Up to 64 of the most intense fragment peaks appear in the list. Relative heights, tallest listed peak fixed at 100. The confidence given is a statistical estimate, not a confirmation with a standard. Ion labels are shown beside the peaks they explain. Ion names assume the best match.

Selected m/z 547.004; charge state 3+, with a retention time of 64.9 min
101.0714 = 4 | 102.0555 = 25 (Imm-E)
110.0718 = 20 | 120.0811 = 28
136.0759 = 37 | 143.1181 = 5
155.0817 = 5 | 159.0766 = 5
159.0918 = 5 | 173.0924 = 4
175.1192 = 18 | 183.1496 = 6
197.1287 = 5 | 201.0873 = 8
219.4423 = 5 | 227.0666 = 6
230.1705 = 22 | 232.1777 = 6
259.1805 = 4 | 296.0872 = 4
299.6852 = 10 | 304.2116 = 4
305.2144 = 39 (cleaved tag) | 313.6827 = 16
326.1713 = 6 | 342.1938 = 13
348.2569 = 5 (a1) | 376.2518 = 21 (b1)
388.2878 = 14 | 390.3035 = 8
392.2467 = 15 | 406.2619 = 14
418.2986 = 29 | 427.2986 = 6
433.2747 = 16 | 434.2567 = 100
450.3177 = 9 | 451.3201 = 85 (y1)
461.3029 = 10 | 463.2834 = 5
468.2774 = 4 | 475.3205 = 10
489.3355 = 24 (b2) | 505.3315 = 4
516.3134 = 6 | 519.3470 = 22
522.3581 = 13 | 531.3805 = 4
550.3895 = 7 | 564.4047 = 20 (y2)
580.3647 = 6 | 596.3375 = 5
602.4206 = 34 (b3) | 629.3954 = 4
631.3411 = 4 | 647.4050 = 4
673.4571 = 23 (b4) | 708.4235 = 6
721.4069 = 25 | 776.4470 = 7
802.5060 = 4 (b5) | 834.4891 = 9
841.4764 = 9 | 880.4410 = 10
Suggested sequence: [TMTpro]-ALLAEDSALK[TMTpro]
Match confidence: 99%
Modifications: a TMTpro tag on the N-terminus and a TMTpro tag on K10
Residues the ladder does not order: D6-A8

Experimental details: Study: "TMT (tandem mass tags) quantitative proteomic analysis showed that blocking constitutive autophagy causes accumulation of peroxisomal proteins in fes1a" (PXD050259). The sample material stems from Arabidopsis thaliana. The study asks how autophagy contributes to acquired thermotolerance in Arabidopsis lacking the HSP70 co-chaperone FES1a. atg7 and atg7 fes1a seedlings were heat-acclimated, exposed to lethal heat stress and allowed to recover for 24 h, with unstressed seedlings as controls, in three biological replicates. Proteomes were compared by TMT quantitative proteomics. Nine-day-old seedlings were lysed in SDT buffer, digested with trypsin by FASP, and 100 µg peptides per sample were TMT-labelled. The pooled peptides were fractionated and analysed by LC-MS/MS on a Q Exactive HF. The sample: material: seedlings; medium: MS solid medium. enzyme=trypsin. Instrument = Q Exactive HF; fragmentation = HCD.